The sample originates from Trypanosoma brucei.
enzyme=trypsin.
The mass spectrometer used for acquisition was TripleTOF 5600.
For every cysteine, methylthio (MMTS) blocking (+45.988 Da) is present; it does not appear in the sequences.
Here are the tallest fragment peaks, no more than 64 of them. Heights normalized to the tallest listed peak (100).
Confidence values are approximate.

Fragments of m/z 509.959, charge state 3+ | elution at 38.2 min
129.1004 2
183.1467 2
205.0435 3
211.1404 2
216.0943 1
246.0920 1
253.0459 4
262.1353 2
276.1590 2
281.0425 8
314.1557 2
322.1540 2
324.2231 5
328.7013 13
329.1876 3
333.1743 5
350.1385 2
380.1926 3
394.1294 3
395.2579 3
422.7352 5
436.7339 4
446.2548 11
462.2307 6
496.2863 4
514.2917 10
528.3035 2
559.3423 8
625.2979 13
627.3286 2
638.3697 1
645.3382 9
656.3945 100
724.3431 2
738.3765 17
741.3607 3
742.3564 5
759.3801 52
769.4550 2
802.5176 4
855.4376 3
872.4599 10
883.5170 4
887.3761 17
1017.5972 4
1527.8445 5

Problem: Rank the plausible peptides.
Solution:
* KGGLGTMNIPILADK | 0.99

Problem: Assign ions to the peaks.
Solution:
ion	m/z
y6	656.3945
b8	759.3801
y6++	328.7013
y4	446.2548
b6	514.2917
b9	872.4599
b7	645.3382
y5	559.3423
p	1527.8445
b8-NH3	742.3564
int(IPI)	324.2231
y3	333.1743
y8	883.5170
b9++	436.7339
b6-H2O	496.2863
int(PILA)	395.2579
b8++	380.1926
b8-H2O	741.3607
b9-NH3	855.4376
y1-H2O	129.1004
y2	262.1353
int(IP-CO)	183.1467
b7-H2O	627.3286
int(IP)	211.1404
int(MN)	246.0920